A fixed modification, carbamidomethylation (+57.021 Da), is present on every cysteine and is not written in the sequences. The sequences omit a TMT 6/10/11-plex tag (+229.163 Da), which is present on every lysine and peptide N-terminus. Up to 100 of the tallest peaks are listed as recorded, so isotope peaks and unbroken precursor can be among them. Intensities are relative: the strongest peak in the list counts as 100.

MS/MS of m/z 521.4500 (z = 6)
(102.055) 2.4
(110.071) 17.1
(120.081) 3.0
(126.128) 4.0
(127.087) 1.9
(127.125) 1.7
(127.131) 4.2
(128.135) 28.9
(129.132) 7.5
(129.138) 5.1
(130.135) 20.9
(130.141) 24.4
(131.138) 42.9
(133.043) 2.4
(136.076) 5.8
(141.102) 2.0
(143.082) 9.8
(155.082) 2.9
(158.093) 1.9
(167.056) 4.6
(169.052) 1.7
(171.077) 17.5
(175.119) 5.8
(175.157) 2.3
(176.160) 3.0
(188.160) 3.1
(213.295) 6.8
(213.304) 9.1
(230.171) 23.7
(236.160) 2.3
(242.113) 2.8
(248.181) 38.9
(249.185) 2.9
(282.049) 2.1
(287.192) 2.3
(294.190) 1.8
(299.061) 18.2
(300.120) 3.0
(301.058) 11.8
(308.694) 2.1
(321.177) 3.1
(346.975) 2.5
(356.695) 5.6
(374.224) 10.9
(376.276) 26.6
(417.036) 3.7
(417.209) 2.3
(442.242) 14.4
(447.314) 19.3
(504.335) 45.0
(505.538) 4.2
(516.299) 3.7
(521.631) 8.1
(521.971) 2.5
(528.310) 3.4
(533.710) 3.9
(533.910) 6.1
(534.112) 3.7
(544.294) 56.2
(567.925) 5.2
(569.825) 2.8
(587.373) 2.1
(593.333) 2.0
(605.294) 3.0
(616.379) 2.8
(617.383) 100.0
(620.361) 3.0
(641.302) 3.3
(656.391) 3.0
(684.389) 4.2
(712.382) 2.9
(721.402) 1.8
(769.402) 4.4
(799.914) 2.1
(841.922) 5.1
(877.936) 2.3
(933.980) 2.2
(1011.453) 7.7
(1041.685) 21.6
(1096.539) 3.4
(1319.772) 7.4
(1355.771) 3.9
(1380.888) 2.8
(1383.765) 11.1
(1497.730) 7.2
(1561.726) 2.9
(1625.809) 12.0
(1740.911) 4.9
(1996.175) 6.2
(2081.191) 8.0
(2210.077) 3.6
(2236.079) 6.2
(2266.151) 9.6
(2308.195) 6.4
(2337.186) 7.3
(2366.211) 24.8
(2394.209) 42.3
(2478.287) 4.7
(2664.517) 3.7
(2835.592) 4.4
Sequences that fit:
- GSP[Oxidation]GPAGP[Oxidation]KGSP[Oxidation]GEAGRP[Oxidation]GEAGLP[Oxidation]GAK 0.75
- another sequence or form 0.25
Neutral mass: 3122.656 Da
Annotated peaks:
617.383 y4
544.294 b4
504.335 y3
131.138 reporter
2394.209 b22
128.135 reporter
376.276 y1
2366.211 a22
130.141 reporter
230.171 tag ion
130.135 reporter
447.314 y2
171.077 internal P[Oxidation]G
1383.765 b11
374.224 b2
143.082 internal P[Oxidation]G-CO
2266.151 b20
129.132 reporter
2337.186 b21
129.138 reporter
1740.911 y16
769.402 b7
127.131 reporter
684.389 a6
126.128 reporter
1355.771 a11
516.299 a4
620.361 b9 2+
300.120 internal P[Oxidation]GE
712.382 b6
155.082 internal GP
242.113 internal AGP[Oxidation]
102.055 imm E
287.192 b1
933.980 y18-H2O 2+
127.087 internal GP-CO
721.402 y13 2+
127.125 reporter

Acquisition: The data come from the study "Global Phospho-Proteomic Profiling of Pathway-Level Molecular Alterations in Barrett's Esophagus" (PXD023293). Sample: Homo sapiens. Recorded for this sample: material: esophageal biopsy; multiplexed: Barrett's esophagus, paired adjacent normal and non-Barrett's control biopsies. Protease used: trypsin. Measured on Q Exactive HF-X. Fragment peaks have been charge-reduced to 1+ wherever their charge could be determined.